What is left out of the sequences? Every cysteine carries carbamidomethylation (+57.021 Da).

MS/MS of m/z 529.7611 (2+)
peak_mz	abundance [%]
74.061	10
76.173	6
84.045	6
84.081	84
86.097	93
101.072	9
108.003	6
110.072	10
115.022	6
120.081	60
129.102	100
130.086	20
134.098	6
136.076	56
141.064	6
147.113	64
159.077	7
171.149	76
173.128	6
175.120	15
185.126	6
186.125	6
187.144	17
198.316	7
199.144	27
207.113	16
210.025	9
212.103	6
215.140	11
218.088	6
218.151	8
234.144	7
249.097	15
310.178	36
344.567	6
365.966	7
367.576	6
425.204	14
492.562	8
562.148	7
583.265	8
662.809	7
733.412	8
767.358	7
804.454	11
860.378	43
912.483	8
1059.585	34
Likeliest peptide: VVYNSAN(deam)YK
Confidence: 0.99
Molecular formula: C48H71N11O16; Precursor error: -0.4 ppm; Share of listed intensity explained: 53%; Bonds covered: 5 of 8; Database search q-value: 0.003; Order taken from the database: Y3-N4, S5-A6
What each peak is:
m/z 84.08: imm. K-NH3
m/z 129.10: y1-H2O
m/z 130.09: y1-NH3
m/z 136.08: imm. Y
m/z 147.11: y1
m/z 171.15: a2
m/z 199.14: b2
m/z 310.18: y2
m/z 425.20: y3
m/z 583.27: y5
m/z 860.38: y7

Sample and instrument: Material from Flavobacterium johnsoniae was analysed. Sample details: strain: CJ1827 (streptomycin-resistant derivative of ATCC 17061); material: cell lysate; medium: Casitone Yeast Extract (CYE); extract: anti-GFP co-immunoprecipitation after DSSO cross-linking. Proteolysis: trypsin. Spectrometer: Q Exactive Plus. Charge deconvolution was applied to those fragments whose charge was readable.